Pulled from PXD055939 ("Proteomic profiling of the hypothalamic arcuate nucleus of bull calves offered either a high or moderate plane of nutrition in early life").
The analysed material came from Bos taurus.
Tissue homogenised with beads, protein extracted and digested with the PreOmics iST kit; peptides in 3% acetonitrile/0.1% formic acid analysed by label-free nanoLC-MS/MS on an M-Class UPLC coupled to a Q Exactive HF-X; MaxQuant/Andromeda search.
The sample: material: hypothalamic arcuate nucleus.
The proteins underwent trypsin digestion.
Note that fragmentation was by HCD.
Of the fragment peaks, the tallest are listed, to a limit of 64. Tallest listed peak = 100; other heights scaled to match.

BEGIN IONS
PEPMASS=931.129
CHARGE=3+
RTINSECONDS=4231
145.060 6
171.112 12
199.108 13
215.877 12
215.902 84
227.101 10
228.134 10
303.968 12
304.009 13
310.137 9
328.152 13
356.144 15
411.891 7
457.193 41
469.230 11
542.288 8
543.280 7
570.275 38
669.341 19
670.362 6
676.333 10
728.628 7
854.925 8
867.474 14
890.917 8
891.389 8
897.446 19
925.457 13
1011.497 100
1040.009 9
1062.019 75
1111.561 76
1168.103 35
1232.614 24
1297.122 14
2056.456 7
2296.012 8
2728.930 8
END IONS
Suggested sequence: TPEEIVTPSEEERLYLQTPTSSER, probability 90%
Cleavages seen: 9 of 23 | Source protein: Ankyrin 2 (ANK2, A0AAA9T728) | Organism: Bos taurus | Order taken from the database: P8-E10, E11-T18, P19-R24
Annotated peaks: 171.112 = a2; 199.108 = b2; 227.101 = internal PE; 310.137 = b3-H2O; 328.152 = b3; 356.144 = internal PEE; 457.193 = b4; 469.230 = internal PEEI; 570.275 = b5; 669.341 = b6; 676.333 = y6; 854.925 = y14^2+; 897.446 = y23^3+; 925.457 = precursor-NH3^3+; 1011.497 = y17^2+; 1062.019 = y18^2+; 1111.561 = y19^2+; 1168.103 = y20^2+; 1232.614 = y21^2+; 1297.122 = y22^2+